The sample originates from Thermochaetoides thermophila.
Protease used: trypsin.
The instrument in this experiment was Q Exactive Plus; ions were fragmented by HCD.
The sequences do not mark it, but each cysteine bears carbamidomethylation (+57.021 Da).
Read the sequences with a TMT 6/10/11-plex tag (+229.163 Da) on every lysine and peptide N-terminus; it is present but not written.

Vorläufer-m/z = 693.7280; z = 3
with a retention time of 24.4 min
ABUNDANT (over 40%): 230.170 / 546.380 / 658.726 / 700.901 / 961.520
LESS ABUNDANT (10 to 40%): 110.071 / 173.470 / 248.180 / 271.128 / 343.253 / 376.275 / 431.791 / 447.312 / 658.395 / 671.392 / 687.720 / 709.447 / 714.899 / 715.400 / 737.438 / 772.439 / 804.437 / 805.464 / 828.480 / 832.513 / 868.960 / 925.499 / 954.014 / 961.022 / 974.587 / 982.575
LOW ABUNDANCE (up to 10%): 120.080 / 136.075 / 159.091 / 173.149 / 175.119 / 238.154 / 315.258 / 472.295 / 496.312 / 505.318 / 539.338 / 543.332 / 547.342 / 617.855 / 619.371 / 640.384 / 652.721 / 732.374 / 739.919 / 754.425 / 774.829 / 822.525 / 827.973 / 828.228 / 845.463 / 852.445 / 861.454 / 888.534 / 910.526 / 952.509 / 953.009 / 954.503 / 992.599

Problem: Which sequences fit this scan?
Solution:
1. LEEMLNEEKEK: 0.90

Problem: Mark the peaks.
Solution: tag ion = 230.17, a(1) = 315.26, b(1) = 343.25, y(1) = 376.28, y(3)^2 = 431.79, b(2) = 472.30, y(4)^2 = 496.31, y(2) = 505.32, y(6)^2 = 617.86, p-H2O^3 = 687.72, b(4) = 732.37, y(8)^2 = 739.92, y(9)^2 = 804.44, b(5) = 845.46, b(10)^2 = 852.45, y(10)^2 = 868.96, y(4)-NH3 = 974.59

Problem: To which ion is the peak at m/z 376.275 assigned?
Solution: The ion at m/z 376.275 is y(1), corresponding to the last residue (K), charge 1+.

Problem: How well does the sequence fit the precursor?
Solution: Since the calculated m/z is 693.7252, the error works out to +4.0 ppm.